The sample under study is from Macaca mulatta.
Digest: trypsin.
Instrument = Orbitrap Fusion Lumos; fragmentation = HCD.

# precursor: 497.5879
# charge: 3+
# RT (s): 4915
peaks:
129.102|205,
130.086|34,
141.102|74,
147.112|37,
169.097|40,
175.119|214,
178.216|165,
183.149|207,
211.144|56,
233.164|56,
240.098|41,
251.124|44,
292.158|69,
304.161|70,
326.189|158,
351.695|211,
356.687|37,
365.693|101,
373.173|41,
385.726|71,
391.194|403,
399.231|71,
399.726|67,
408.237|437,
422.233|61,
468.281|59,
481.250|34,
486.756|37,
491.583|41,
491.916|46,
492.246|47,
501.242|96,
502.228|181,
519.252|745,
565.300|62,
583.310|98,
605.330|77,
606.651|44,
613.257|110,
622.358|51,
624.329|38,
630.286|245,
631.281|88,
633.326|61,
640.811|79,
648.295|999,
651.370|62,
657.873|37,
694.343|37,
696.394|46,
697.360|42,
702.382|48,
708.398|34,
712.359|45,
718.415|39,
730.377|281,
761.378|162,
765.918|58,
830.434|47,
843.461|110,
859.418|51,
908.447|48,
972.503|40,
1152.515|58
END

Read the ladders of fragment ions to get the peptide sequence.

Precursor neutral mass is 1489.742 Da (m/z 497.5879, charge state 3+).

y series | from C-terminus | start H2O + H+ (19.018):
y1 175.119: +156.101 = R
y2 304.161: +129.042 = E
y3 391.194: +87.033 = S
y4 519.252: +128.058 = Q
y5 648.295: +129.043 = E
y6 761.378: +113.083 = L/I
y7 908.447: +147.069 = F
y9 1152.515: +244.068 = a gap that may be D + E (this step gives no order)
The whole peptide (MH+) lies 338.23 above the last y ion, matching a gap of unknown composition

b ions: N-terminus first, starting mass one proton (1.007):
b2 211.144: +210.137 = a gap that may be L/I + P (this step gives no order)
b4 468.281: +257.137 = a gap that may be E + K, or R + T (this step gives no order)
b5 583.310: +115.029 = D
b6 730.377: +147.067 = F
b7 843.461: +113.084 = L/I
b8 972.503: +129.042 = E

Between the cleavages of b 211.144 and y 1152.515, by the precursor mass: 128.10 = K
Between the cleavages of b 468.281 and y 1152.515, by the precursor mass: 129.04 = E

Putting the steps together: (210.137 Da)KEDFLEQSER. This is not a full sequence. Read L as L or I.

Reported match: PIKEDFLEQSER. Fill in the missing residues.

PI weighs 210.137, for the gap of 210.137.
The peptide's calculated mass is 1489.741 Da.

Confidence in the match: confident, 99%
Ion assignments: y1 = 175.119 | a2 = 183.149 | b2 = 211.144 | y4-H2O++ = 251.124 | b5++ = 292.158 | y2 = 304.161 | b6-H2O++ = 356.687 | b6++ = 365.693 | internal KED = 373.173 | y3 = 391.194 | b7++ = 422.233 | b4 = 468.281 | b8++ = 486.756 | prec-H2O+++ = 491.583 | prec-NH3+++ = 491.916 | prec-NH3+++ 13C = 492.246 | y4-H2O = 501.242 | y4-NH3 = 502.228 | y4 = 519.252 | b5-H2O = 565.300 | b5 = 583.310 | y5-H2O = 630.286 | y10++ = 640.811 | y5 = 648.295 | a6 = 702.382 | b6-H2O = 712.359 | b6 = 730.377 | y6 = 761.378 | b7 = 843.461 | y7 = 908.447 | b8 = 972.503 | y9 = 1152.515